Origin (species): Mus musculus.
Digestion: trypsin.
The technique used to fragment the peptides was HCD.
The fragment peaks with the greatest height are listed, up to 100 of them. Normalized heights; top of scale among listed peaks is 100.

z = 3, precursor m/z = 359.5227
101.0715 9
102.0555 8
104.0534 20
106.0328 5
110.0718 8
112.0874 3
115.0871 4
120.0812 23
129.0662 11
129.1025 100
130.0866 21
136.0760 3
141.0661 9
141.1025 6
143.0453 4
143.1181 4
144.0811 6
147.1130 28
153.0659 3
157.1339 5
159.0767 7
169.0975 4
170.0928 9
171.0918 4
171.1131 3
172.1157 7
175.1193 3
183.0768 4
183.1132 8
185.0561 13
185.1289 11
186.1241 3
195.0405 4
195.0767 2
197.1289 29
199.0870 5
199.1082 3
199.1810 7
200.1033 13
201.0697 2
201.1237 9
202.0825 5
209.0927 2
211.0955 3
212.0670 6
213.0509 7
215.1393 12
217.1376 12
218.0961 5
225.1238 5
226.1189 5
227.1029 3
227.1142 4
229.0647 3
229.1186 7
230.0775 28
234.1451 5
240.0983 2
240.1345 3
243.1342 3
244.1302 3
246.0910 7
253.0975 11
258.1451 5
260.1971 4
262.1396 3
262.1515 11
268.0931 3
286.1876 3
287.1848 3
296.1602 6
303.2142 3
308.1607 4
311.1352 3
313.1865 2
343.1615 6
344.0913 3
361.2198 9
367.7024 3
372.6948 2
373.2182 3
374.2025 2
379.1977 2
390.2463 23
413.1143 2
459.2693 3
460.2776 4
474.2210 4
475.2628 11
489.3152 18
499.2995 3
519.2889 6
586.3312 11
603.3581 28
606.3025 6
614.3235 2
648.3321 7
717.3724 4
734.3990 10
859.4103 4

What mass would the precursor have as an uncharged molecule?
Applying (m/z − 1.00728) × 3 yields 1075.546 Da.

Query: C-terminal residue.
It is lysine (K).

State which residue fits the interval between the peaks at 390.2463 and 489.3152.
Observed difference: 99.0689. Matching residue: valine (V). Residue mass: 99.0684.

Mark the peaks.
147.1130 is y1 +K, 303.2142 is y2 +R, 390.2463 is y3 +S, 489.3152 is y4 +V, 603.3581 is y5 +N, 734.3990 is y6 +M, 367.7024 is y6++, 229.1186 is b2 +LD, 343.1615 is b3 +N, 129.1025 is y1-H2O, 130.0866 is y1-NH3, 286.1876 is y2-NH3, 373.2182 is y3-NH3, 586.3312 is y5-NH3, 717.3724 is y6-NH3, 201.1237 is a2, 104.0534 is immonium M, 112.0874 is immonium R-NH3

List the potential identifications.
LDNMNVSRK
Conf.: 0.99

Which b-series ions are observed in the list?
b2 and b3.

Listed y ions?
y1, y2, y3, y4, y5 and y6.